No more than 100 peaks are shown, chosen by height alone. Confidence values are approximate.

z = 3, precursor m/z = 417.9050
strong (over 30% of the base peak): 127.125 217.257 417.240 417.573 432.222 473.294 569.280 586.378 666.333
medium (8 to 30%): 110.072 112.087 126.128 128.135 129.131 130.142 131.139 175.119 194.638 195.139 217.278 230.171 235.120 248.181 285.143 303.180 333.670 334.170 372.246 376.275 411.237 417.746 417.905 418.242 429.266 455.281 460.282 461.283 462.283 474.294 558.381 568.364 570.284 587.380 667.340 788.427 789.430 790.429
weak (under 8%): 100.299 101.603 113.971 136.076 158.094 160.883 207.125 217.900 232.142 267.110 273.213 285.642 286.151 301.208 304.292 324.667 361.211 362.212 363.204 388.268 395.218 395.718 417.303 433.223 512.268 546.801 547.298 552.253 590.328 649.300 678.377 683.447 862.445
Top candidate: [TMT6plex]-AATLPHEQR
Confidence: 99%
Molecular formula: C51[13C]4H91N16[15N]O16; Precursor error: -0.2 ppm; Intensity explained: 65%; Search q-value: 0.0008; Protein: Alpha- and gamma-adaptin-binding protein p34 (Aagab, Q9R0Z7); Species: Rattus norvegicus; Observed mass: 1250.693 Da
Interpreted peaks: 110.07 Imm-H, 112.09 Imm-R-NH3, 126.13 reporter, 127.13 reporter, 128.14 reporter, 129.13 reporter, 130.14 reporter, 131.14 reporter, 158.09 y1-NH3+, 175.12 y1+, 207.13 internal PH-CO, 230.17 tag ion, 235.12 internal PH, 267.11 internal HE, 273.21 a1+, 285.14 y4++, 285.64 y4++ iso1, 286.15 y2-NH3+, 301.21 b1+, 303.18 y2+, 324.67 y5-H2O++, 333.67 y5++, 334.17 y5++ iso1, 372.25 b2+, 417.91 prec+++, 418.24 prec+++ iso1, 432.22 y3+, 433.22 y3+ iso1, 455.28 b3-H2O+, 473.29 b3+, 474.29 b3+ iso1, 552.25 y4-NH3+, 558.38 a4+, 568.36 b4-H2O+, 569.28 y4+, 570.28 y4+ iso1, 586.38 b4+, 587.38 b4+ iso1, 649.30 y5-NH3+, 666.33 y5+, 667.34 y5+ iso1

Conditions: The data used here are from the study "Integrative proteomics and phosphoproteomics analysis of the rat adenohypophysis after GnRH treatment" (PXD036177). Source species: Rattus norvegicus. The proteins underwent trypsin digestion. Spectra from Q Exactive HF, fragmentation method HCD.